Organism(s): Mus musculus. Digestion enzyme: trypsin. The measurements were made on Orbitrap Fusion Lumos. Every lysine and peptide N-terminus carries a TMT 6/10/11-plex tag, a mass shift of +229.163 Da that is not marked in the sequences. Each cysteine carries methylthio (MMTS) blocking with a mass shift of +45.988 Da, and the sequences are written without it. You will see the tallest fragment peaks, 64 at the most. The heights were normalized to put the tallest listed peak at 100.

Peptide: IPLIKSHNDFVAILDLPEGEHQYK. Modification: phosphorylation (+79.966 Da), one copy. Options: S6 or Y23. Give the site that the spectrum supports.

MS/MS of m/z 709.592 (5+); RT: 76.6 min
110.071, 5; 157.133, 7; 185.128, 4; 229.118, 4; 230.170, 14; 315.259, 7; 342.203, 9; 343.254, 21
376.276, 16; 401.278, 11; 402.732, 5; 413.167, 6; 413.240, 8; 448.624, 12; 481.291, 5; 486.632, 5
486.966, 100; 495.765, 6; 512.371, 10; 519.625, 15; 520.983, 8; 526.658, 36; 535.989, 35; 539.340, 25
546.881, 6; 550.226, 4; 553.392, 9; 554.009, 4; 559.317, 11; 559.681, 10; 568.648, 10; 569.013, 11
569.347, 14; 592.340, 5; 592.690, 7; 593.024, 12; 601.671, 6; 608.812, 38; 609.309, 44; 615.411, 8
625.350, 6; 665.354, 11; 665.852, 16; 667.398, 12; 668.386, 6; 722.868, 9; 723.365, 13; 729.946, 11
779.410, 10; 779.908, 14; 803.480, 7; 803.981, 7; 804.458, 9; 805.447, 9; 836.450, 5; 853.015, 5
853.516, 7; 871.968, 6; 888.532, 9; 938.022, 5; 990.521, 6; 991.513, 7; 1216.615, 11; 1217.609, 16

Placement on S6 fits b9^3+ at 519.625, y2 at 539.340 and y8^2+ at 608.812; placement on Y23 does not. The residue carrying it is S6: IPLIKS(+79.97)HNDFVAILDLPEGEHQYK.

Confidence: almost certain
Peaks accounted for:
* 110.07 = immonium H
* 230.17 = intact tag
* 315.26 = a1
* 342.20 = internal ILD
* 343.25 = b1
* 376.28 = y1
* 402.73 = y4^2+
* 413.17 = internal PEGE
* 413.24 = internal AILD
* 495.77 = y6^2+
* 512.37 = b5^2+
* 519.63 = b9^3+
* 539.34 = y2
* 546.88 = b6-H3PO4^2+
* 550.23 = internal PEGEH
* 553.39 = b3
* 568.65 = b10^3+
* 601.67 = b11^3+
* 608.81 = y8^2+
* 609.31 = y8^2+ isotope
* 615.41 = b7-H3PO4^2+
* 625.35 = b12^3+
* 665.35 = y9^2+
* 665.85 = y9^2+ isotope
* 667.40 = y3
* 722.87 = y10^2+
* 723.37 = y10^2+ isotope
* 729.95 = b9-H3PO4^2+
* 779.41 = y11^2+
* 779.91 = y11^2+ isotope
* 803.48 = b10-H3PO4^2+
* 803.98 = b10-H3PO4^2+ isotope
* 804.46 = y4
* 853.02 = b11-H3PO4^2+
* 853.52 = b11-H3PO4^2+ isotope
* 888.53 = b12-H3PO4^2+
* 990.52 = y6
* 1216.62 = y8
* 1217.61 = y8 isotope